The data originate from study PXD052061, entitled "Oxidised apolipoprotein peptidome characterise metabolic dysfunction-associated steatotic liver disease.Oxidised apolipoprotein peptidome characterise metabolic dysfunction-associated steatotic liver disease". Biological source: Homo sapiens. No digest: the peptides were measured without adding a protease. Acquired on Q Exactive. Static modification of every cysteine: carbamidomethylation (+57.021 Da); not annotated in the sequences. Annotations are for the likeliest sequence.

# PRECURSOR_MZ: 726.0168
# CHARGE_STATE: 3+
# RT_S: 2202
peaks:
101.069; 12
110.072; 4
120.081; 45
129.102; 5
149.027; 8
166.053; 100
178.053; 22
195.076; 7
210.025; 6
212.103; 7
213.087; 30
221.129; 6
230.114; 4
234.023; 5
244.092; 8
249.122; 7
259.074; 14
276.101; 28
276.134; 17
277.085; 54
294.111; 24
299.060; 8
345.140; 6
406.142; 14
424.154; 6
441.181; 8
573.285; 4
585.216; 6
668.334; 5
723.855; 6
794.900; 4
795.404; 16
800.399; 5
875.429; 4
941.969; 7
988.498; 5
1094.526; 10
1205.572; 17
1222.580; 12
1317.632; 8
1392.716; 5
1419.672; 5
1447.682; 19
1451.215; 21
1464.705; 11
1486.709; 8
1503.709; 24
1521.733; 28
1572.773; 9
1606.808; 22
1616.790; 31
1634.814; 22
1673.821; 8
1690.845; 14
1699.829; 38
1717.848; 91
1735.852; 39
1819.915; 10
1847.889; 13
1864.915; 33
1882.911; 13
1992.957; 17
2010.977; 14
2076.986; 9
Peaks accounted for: y1 +M[Oxidation] 166.053 | y2 +Q 294.111 | y3 +F 441.181 | y12++ 723.855 | b2 +QD 244.092 | b3 +T 345.140 | b9 1094.526 | b10 +Q 1222.580 | b11++ +L 668.334 | b12 +E 1464.705 | b13 +G 1521.733 | b14 +L 1634.814 | b15 +T 1735.852 | b16 +F 1882.911 | b16++ 941.969 | b17 +Q 2010.977 | y2-CH4SO 230.114 | y2-H2O 276.101 | y2-NH3 277.085 | y3-NH3 424.154 | b5-NH3 585.216 | b12-NH3 1447.682 | b13-H2O 1503.709 | b14-H2O 1616.790 | b15-H2O 1717.848 | b16-H2O 1864.915 | b17-H2O 1992.957 | a14 1606.808 | internal TF-CO 221.129 | internal TF 249.122 | internal FQ 276.134 | immonium H 110.072 | immonium F 120.081
Proposed peptide: QDTQEKLNHQLEGLTFQM[Oxidation] - 99%
Molecular formula: C92H146N26O33S; Explained intensity: 68%; Cleavages seen: 12 of 17; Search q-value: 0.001; Precursor neutral mass: 2175.029 Da; Stretches of unproven order: Q1-D2, Q4-K6, L7-H9